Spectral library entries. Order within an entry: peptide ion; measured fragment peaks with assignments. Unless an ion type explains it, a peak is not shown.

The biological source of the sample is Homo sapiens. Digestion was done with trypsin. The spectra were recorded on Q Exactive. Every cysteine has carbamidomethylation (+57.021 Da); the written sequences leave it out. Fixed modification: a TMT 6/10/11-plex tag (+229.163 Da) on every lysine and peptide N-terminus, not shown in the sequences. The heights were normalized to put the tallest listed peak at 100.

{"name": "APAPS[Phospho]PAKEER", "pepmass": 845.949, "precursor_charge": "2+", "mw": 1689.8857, "x": [112.087,175.119,230.170,273.212,301.207,304.161,398.259,441.302,469.296,562.816,635.371,646.859,796.960,941.526,958.549,1124.623,1292.713], "height": [6.7,17.1,100.0,66.9,97.4,13.5,12.3,17.1,31.3,17.9,26.7,23.2,76.5,8.9,51.2,30.1,53.9], "ann": ["R-NH3 immonium","y1","tag ion","a1","b1","y2","b2","a3","b3","y8-H3PO4²⁺","b5-H3PO4","y10-H3PO4²⁺","parent-H3PO4²⁺","y6-NH3","y6","y8-H3PO4","y10-H3PO4"]}
ID confidence: very high

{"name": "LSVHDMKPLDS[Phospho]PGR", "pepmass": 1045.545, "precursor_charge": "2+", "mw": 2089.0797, "x": [110.071,175.118,230.169,232.139,312.166,315.259,329.192,343.253,398.214,430.284,501.359,529.355,723.378,732.380,741.391,781.436,797.950,996.550,1211.674,1594.899], "height": [12.9,29.2,100.0,9.3,10.2,21.6,61.1,14.7,28.3,41.4,13.5,15.9,22.0,9.7,13.1,38.2,10.7,53.2,12.7,10.2], "ann": ["H immonium","y1","tag ion","y2","y3-NH3","a1","y3","b1","y4-H3PO4","b2","a3","b3","y7-H3PO4","y11-H3PO4²⁺","internal HDMK","b5","b10²⁺","parent-H3PO4²⁺","y9-H3PO4","b10"]}
ID confidence: very high

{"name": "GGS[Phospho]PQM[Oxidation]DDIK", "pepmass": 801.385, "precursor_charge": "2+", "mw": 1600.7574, "x": [230.170,287.191,344.212,376.275,413.233,489.358,604.385,638.345,719.413,752.395,1027.558], "height": [100.0,13.5,21.0,43.4,94.3,68.0,29.3,8.4,10.4,13.2,34.0], "ann": ["tag ion","b1","b2","y1","b3-H3PO4","y2","y3","b5-H3PO4","y4","parent-H3PO4²⁺","y7-CH4SO"]}
ID confidence: very high

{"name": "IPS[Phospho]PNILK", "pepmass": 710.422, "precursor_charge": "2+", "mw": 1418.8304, "x": [212.102,230.169,315.258,325.185,343.253,376.275,407.272,489.358,509.327,602.442,661.433,699.460,716.485,813.536,882.558,979.609], "height": [4.2,100.0,46.4,3.8,40.2,26.3,1.5,23.6,15.3,7.9,6.0,1.9,3.6,20.0,2.7,14.1], "ann": ["internal PN","tag ion","a1","internal PNI","b1","y1","y5²⁺","y2","b3-H3PO4","y3","parent-H3PO4²⁺","y4-NH3","y4","y5","y6-H3PO4","y7-H3PO4"]}
ID confidence: very high